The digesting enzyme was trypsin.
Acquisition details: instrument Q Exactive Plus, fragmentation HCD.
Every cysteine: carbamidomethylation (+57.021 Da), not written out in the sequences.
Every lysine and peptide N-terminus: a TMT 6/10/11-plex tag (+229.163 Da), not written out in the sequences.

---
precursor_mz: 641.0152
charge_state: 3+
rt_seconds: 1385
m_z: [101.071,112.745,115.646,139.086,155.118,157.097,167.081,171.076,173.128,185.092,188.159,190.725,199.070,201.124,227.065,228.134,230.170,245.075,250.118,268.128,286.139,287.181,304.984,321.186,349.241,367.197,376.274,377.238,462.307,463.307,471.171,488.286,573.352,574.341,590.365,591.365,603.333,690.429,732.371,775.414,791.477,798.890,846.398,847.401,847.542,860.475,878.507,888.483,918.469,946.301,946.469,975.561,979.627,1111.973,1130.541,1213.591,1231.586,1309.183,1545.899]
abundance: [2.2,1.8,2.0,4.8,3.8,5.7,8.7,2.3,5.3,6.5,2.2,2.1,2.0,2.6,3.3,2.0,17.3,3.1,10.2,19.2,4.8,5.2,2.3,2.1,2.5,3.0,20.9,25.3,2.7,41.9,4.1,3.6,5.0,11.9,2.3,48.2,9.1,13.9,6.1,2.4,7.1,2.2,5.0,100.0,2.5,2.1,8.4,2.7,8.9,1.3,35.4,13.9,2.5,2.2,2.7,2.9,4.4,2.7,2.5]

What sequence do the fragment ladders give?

The precursor ion at m/z 641.0152 carries charge 3+, so its neutral mass is 1920.024 Da.

y ladder, starting at 19.018 for water plus a proton, read from the C-terminus:
y1 376.274: +357.256 = K(+229.16)
y2 463.307: +87.033 = S
y3 591.365: +128.058 = Q
y4 690.429: +99.064 = V
y5 791.477: +101.048 = T
y6 878.507: +87.030 = S
y7 975.561: +97.054 = P
MH+ exceeds the last y ion by 945.47, corresponding to residues left unassigned

b ladder (N-terminus first), start = proton (1.007):
b1 377.238: +376.231 = F with the terminal +229.16
b3 603.333: +226.095 = possibly E + P
b4 732.371: +129.038 = E
b5 847.401: +115.030 = D
b6 946.469: +99.068 = V
b8 1130.541: +184.072 = possibly P + S
b9 1231.586: +101.045 = T

From these steps alone: F[226.095]EDVPSTVQSK.

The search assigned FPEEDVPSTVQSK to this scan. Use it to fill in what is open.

Gap 226.095 -> PE (226.095)
Peptide mass: 1920.025 Da (calculated).

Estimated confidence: 99%
Matched peaks:
ion	m/z
Q immonium	101.07
PS-28 internal	157.10
PS-18 internal	167.08
TV-28 internal	173.13
PS internal	185.09
TV internal	201.12
ED-18 internal	227.07
VQ internal	228.13
whole tag	230.17
ED internal	245.08
PST-18 internal	268.13
PST internal	286.14
y3-18^2	287.18
a1	349.24
y1	376.27
b1	377.24
y2	463.31
PEED internal	471.17
y7^2	488.29
y3-18	573.35
y3-17	574.34
y3	591.37
b3	603.33
y4	690.43
b4	732.37
y5	791.48
b5	847.40
y6	878.51
a6	918.47
b6	946.47
y7	975.56
b8	1130.54
b9-18	1213.59
b9	1231.59